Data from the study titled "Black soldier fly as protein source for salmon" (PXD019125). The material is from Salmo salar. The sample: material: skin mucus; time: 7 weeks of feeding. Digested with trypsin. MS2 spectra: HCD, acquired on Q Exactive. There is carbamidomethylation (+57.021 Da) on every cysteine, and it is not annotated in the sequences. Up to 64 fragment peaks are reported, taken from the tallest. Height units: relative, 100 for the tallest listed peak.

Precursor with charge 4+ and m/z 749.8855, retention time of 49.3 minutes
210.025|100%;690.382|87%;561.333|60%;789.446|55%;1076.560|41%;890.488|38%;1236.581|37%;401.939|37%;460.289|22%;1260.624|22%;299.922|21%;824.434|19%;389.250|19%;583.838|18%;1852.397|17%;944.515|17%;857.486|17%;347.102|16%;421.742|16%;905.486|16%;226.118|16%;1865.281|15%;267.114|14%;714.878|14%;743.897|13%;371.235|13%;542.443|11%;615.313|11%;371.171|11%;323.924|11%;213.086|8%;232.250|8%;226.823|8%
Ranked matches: {"NKKLEPFSPLCIYGICGETVETALTR": "probable, 90%"}
PTMs: only the fixed ones
Monoisotopic mass: 2995.5147 Da
Error: -0.6 ppm
Explained intensity: 58%
Bond coverage: 12 of 25
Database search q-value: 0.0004
From protein: Serine protease FAM111A isoform X2 (LOC106591898, A0ABM3EAC0)
Protein positions: 171-196
Organism: Salmo salar
Residues whose order the peaks leave open: N1-K3, L4-F7, P9-G14, G17-E18, L24-R26
Annotated peaks:
mz,ion
389.250,y3
460.289,y4
561.333,y5
690.382,y6
789.446,y7
890.488,y8
1076.560,y10
1236.581,y11
371.235,b3
857.486,b7
944.515,b8
824.434,b14^2
226.118,b2-NH3
1260.624,b22-NH3^2
347.102,int(CGE)